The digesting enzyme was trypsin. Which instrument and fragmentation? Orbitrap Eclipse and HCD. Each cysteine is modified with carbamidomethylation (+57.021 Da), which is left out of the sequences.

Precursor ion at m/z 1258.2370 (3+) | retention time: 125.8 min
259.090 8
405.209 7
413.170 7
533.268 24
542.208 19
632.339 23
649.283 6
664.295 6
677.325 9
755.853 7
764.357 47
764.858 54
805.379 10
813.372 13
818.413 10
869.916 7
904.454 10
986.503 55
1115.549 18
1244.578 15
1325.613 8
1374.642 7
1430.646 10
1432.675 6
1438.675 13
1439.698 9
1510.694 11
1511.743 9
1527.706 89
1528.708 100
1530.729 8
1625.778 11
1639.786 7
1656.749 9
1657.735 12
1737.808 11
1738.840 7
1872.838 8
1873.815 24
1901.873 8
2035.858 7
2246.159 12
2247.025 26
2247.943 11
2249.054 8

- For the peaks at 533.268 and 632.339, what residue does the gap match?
  Spacing 99.071 -> valine (V), residue mass 99.068.

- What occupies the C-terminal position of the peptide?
  That is arginine (R).

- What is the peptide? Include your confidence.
  NKDGYVQVEEYIADLYSEEPGEEEPAWVQTER
Chance of being right: 0.99
Next best: none found

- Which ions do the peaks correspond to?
  259.09 (internal EE), 405.21 (y3), 533.27 (y4), 542.21 (internal PGEEE), 632.34 (y5), 677.33 (b6), 755.85 (y13-NH3 2+), 764.36 (y13 2+), 764.86 (y13 2+ 13C), 805.38 (b7), 818.41 (y6), 904.45 (b8), 986.50 (y8), 1115.55 (y9), 1244.58 (y10), 1325.61 (b11), 1430.65 (y12), 1438.68 (b12), 1510.69 (y13-NH3), 1527.71 (y13), 1528.71 (y13 13C), 1656.75 (y14), 1737.81 (b15), 1872.84 (y16), 2035.86 (y17)

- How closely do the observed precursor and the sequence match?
  Error in ppm: -4.6 (calculated m/z 1258.2427).

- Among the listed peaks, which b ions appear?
  b6, b7, b8, b11, b12 and b15.